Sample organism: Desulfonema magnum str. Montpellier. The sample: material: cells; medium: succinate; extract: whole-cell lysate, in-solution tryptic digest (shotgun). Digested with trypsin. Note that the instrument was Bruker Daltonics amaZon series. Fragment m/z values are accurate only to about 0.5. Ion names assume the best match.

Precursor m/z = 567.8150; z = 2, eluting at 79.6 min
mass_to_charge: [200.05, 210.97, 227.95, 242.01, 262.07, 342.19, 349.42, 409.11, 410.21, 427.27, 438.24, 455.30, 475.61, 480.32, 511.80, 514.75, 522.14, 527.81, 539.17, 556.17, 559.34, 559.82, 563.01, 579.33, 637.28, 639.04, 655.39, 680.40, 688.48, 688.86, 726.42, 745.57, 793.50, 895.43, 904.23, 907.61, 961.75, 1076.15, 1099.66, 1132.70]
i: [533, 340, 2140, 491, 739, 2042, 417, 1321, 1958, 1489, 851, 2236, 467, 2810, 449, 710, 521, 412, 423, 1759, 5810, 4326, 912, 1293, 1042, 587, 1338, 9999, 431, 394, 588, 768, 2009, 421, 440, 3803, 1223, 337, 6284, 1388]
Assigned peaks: 262.07 (y(2) +DK); 409.11 (y(3) +F); 480.32 (y(4) +A); 579.33 (y(5) +V); 680.40 (y(6) +T); 793.50 (y(7) +I); 907.61 (y(8) +N); 227.95 (b(2) +LN); 342.19 (b(3) +N); 455.30 (b(4) +I); 556.17 (b(5) +T); 655.39 (b(6) +V); 726.42 (b(7) +A); 438.24 (b(4)-NH3); 539.17 (b(5)-NH3); 637.28 (b(6)-H2O); 200.05 (a(2)); 427.27 (a(4))
Likeliest peptide: LNNITVAFDK (0.99)
Modifications: none; Elemental formula: C51H83N13O16; Calculated mass: 1133.6081 Da; Precursor error: +6.5 ppm; Matched intensity: 56%; Protein match: Formate-tetrahydrofolate ligase (fhs, A0A975BTN9); Organism: Desulfonema magnum; Neutral mass: 1133.615 Da